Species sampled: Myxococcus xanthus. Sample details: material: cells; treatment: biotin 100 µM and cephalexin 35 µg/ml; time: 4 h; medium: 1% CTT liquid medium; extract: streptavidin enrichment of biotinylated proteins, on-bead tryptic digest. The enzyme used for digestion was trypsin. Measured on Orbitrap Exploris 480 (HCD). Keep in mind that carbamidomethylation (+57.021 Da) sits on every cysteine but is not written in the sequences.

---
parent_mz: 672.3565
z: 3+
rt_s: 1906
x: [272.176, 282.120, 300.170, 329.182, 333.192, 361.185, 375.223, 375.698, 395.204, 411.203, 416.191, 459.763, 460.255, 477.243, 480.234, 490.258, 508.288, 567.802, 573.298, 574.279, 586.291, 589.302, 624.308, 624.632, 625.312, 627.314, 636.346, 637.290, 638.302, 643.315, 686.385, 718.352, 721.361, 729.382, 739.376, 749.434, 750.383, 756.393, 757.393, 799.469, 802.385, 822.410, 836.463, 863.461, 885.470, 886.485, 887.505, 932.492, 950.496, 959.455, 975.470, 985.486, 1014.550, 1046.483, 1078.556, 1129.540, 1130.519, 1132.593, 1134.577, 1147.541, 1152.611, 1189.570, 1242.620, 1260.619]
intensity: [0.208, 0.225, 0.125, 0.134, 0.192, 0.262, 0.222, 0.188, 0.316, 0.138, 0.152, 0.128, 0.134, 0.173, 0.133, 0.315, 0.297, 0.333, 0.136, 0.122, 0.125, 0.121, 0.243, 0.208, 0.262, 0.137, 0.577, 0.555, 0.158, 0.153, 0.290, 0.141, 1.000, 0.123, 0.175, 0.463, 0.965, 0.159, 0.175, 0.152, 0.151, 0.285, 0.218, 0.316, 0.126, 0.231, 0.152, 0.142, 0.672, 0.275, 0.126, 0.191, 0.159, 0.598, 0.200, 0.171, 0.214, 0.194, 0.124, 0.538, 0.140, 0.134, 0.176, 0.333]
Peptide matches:
* SGHIIQLSTQSLLM[+15.9949]DSIR | 0.99
Modifications: oxidation on M14 | Formula: C85H147N25O29S | Theoretical neutral mass: 2014.0517 Da | Error: -2.0 ppm | Matched intensity: 45% | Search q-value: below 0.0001
Assigned peaks:
mz,ion
490.258,y4
637.290,y5
750.383,y6
375.698,y6^2
863.461,y7
950.496,y8
1078.556,y9
282.120,b3
395.204,b4
508.288,b5
636.346,b6
749.434,b7
375.223,b7^2
836.463,b8
1152.611,b11
573.298,y5-CH4SO
686.385,y6-CH4SO
799.469,y7-CH4SO
932.492,y8-H2O
625.312,y11-NH3^2
460.255,b9-H2O^2
567.802,b11-H2O^2
329.182,internal QLS